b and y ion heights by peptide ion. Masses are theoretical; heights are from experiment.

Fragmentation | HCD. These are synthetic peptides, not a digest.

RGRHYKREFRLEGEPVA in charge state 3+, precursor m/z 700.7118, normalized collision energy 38
189.123 = 21 (y2)
286.176 = 100 (y3)
477.778 = 24 (b7^2)
865.952 = 34 (y14^2)

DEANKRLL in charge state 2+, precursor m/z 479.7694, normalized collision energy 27
132.102 = 13 (y1)
245.077 = 38 (b2)
245.186 = 5 (y2)
316.114 = 7 (b3)
322.216 = 5 (y5^2)
357.680 = 7 (b6^2)
357.735 = 68 (y6^2)
401.287 = 13 (y3)
414.222 = 19 (b7^2)
422.256 = 100 (y7^2)
430.157 = 3 (b4)
529.382 = 16 (y4)
643.425 = 24 (y5)
714.353 = 3 (b6)
714.462 = 32 (y6)

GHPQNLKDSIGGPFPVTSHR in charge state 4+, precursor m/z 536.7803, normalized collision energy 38
175.119 = 20 (y1)
195.088 = 67 (b2)
312.178 = 6 (y2)
348.693 = 24 (y6^2)
399.210 = 13 (y3)
422.227 = 3 (y7^2)
489.244 = 8 (b9^2)
499.264 = 2 (y9^2)
500.258 = 67 (y4)
527.775 = 3 (y10^2)
534.242 = 8 (b5)
599.326 = 31 (y5)
602.807 = 15 (b12^2)
647.326 = 15 (b6)
696.364 = 100 (y19^3)
696.379 = 100 (y6)
724.868 = 3 (b14^2)
775.421 = 3 (b7)
843.447 = 10 (y7)
890.448 = 3 (b8)
977.480 = 3 (b9)
1054.543 = 5 (y10)
1254.659 = 4 (y12)

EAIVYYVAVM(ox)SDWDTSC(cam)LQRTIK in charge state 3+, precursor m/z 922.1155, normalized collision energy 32
147.113 = 18 (y1)
201.087 = 100 (b2)
314.171 = 56 (b3)
413.239 = 24 (b4)
878.903 = 16 (y14^2)
928.438 = 28 (y15^2)
963.956 = 36 (y16^2)
1013.490 = 21 (y17^2)
1095.022 = 27 (y18^2)
1106.599 = 37 (y9)
1176.554 = 27 (y19^2)
1221.626 = 30 (y10)
1226.088 = 19 (y20^2)
1407.705 = 23 (y11)

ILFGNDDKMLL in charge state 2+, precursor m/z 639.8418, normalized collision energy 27
132.102 = 21 (y1)
227.175 = 63 (b2)
245.186 = 22 (y2)
374.244 = 3 (b3)
504.321 = 4 (y4)
517.752 = 9 (b9^2)
526.758 = 28 (y9^2)
574.294 = 6 (b10^2)
583.300 = 6 (y10^2)
619.348 = 5 (y5)
734.375 = 4 (y6)
775.362 = 3 (b7)
848.418 = 10 (y7)
903.457 = 8 (b8)
905.440 = 39 (y8)
1034.498 = 52 (b9)
1052.508 = 100 (y9)
1147.582 = 16 (b10)
1165.592 = 12 (y10)

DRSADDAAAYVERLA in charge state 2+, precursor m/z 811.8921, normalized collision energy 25
272.135 = 6 (b2)
359.240 = 8 (y3)
430.204 = 4 (b4)
488.283 = 3 (y4)
545.231 = 31 (b5)
587.351 = 3 (y5)
660.258 = 41 (b6)
710.826 = 16 (b13^2)
750.414 = 6 (y6)
754.379 = 100 (y14^2)
767.368 = 26 (b14^2)
821.452 = 6 (y7)
892.489 = 4 (y8)
963.526 = 37 (y9)
1036.433 = 5 (b10)
1078.553 = 23 (y10)
1135.501 = 3 (b11)
1264.544 = 6 (b12)
1351.649 = 5 (y13)

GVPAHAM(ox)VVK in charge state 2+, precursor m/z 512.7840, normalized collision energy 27
147.113 = 2 (y1)
157.097 = 3 (b2)
246.181 = 1 (y2)
254.150 = 1 (b3)
325.187 = 1 (b4)
345.250 = 1 (y3)
350.694 = 6 (y6^2)
386.213 = 2 (y7^2)
390.197 = 1 (b8^2)
434.739 = 100 (y8^2)
462.246 = 1 (b5)
484.273 = 1 (y9^2)
492.285 = 1 (y4)
533.283 = 1 (b6)
563.322 = 3 (y5)
680.318 = 1 (b7)
700.381 = 4 (y6)
771.418 = 2 (y7)
779.387 = 1 (b8)
868.471 = 10 (y8)
878.455 = 1 (b9)